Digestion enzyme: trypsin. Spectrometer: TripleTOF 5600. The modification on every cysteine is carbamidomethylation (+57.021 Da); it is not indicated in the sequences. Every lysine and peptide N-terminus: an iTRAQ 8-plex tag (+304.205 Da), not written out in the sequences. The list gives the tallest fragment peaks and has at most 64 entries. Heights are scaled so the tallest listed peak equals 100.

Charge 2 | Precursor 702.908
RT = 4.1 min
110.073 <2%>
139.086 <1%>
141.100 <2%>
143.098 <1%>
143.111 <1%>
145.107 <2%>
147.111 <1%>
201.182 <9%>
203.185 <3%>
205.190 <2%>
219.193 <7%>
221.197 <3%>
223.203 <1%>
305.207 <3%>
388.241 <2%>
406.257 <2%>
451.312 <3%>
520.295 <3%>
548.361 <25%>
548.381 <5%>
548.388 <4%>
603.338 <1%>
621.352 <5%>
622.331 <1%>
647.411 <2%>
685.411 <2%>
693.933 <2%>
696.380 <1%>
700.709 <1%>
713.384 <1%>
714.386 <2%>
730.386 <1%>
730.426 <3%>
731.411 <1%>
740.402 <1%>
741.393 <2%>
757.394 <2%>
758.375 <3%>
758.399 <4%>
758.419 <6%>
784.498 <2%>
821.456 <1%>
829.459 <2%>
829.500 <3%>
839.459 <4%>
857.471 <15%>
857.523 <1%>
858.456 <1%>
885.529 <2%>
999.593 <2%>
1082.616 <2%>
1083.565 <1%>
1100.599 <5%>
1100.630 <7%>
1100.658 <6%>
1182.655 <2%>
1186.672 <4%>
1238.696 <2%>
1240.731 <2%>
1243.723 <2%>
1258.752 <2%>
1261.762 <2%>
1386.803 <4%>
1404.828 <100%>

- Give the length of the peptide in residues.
  It contains 7 residues.

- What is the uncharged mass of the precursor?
  It is 1403.801 Da, since (m/z − 1.00728) × 2 gives that value.

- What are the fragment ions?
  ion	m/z
imm(H)	110.073
b1	406.257
y1	451.312
b2	520.295
y2	548.381
b3-H2O	603.338
b3	621.352
p-H2O(2+)	693.933
b4-H2O	740.402
b4-NH3	741.393
b4	758.419
y4	784.498
b5-H2O	839.459
b5	857.471
y5	885.529
y6	999.593
p	1404.828

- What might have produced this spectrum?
  TNTHVPK (99%)

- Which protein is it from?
  inositol-3-phosphate synthase (Ahy_A03g011898, A0A444ZX63), residues 55 to 61 (not unique: other genes encoding it, 2).

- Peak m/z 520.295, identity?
  The identity of the m/z 520.295 peak is b2: the first 2 residues (TN), charge 1+.